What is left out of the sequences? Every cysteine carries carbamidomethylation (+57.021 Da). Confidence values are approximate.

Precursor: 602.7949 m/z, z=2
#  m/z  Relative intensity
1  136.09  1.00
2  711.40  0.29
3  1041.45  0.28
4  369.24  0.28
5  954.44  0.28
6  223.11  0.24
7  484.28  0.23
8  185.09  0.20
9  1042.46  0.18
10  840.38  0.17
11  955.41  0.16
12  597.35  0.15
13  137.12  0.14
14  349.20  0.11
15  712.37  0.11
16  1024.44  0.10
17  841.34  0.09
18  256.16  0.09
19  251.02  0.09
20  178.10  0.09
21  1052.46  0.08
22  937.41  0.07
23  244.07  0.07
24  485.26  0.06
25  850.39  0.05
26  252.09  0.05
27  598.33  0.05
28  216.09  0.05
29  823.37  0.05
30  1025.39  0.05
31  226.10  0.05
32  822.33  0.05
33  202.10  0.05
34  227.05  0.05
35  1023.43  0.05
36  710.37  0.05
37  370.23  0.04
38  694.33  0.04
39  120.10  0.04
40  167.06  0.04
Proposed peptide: YSNENLDLAR(+10.01)
Match probability: 99%
Close rivals: nothing close
Mods: a heavy SILAC label on R10 | Elemental formula: C44[13C]6H79N11[15N]4O19 | Calculated mass: 1203.5759 Da | Precursor mass error: -0.6 ppm | Share of listed intensity explained: 65% | Backbone bonds with an ion: 9 of 9 | Source protein: Lon protease homolog, mitochondrial (LONP1, P36776) | Location: 473-482 | Precursor neutral mass: 1203.575 Da
Fragment matches: 167.06 y1-18, 185.09 y1, 223.11 a2, 251.02 b2, 256.16 y2, 369.24 y3, 370.23 y3 M+1, 484.28 y4, 485.26 y4 M+1, 597.35 y5, 598.33 y5 M+1, 694.33 y6-17, 711.40 y6, 712.37 y6 M+1, 822.33 y7-18, 823.37 y7-17, 840.38 y7, 841.34 y7 M+1, 937.41 y8-17, 954.44 y8, 955.41 y8 M+1, 1023.43 y9-18, 1024.44 y9-17, 1025.39 y9-17 M+1, 1041.45 y9, 1042.46 y9 M+1

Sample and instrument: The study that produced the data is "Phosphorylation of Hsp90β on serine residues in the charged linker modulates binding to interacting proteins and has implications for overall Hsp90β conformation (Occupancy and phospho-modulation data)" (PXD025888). The sample analysed here came from Homo sapiens. Acquisition was done on Orbitrap Fusion. Expect fragment mass errors of up to 0.5 m/z.